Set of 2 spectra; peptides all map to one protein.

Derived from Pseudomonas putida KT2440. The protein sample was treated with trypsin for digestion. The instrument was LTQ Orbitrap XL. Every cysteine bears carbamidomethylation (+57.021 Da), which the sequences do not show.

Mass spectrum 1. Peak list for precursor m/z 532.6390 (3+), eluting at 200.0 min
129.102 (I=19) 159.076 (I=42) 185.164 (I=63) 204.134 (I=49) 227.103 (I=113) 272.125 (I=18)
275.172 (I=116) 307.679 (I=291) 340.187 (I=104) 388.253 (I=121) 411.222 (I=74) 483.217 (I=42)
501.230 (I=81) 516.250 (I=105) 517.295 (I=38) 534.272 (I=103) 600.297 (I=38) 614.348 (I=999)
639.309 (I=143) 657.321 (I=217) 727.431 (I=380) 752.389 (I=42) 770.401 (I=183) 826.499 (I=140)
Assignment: TGAAEAVGLVLPELAGK
Reliability: secure
Peak assignments: y6 614.348, y7 727.431, y6++ 307.679, b8 657.321, b9 770.401, b8-H2O 639.309, y8 826.499, y4 388.253, y3 275.172, int(PE) 227.103, int(LPE) 340.187, b6 501.230, int(PELA) 411.222, y2 204.134, b9-H2O 752.389, b2 159.076, b6-H2O 483.217, b7 600.297, y5 517.295, y1-H2O 129.102, int(AAE) 272.125

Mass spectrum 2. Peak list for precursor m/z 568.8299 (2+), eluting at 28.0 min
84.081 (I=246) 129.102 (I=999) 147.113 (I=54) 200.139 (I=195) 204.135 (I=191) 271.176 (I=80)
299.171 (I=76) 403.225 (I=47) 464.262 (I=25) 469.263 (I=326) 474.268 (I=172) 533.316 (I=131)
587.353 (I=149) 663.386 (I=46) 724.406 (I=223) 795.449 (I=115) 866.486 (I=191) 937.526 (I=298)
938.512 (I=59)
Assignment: AKAAAHLAAGAGK
Reliability: secure
Peak assignments: y1-H2O 129.102, y11++ 469.263, y11 937.526, imm(K-NH3) 84.081, y8 724.406, b2 200.139, y10 866.486, y2 204.135, y6 474.268, y7 587.353, y12++ 533.316, y9 795.449, b3 271.176, y1 147.113, y5 403.225, b7 663.386

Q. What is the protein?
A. Glyceraldehyde-3-phosphate dehydrogenase (gapA, Q88P44).

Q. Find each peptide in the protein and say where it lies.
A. AKAAAHLAAGAGK (107-119), TGAAEAVGLVLPELAGK (212-228).

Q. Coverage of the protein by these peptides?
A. 30 of the 333 residues, or 9%.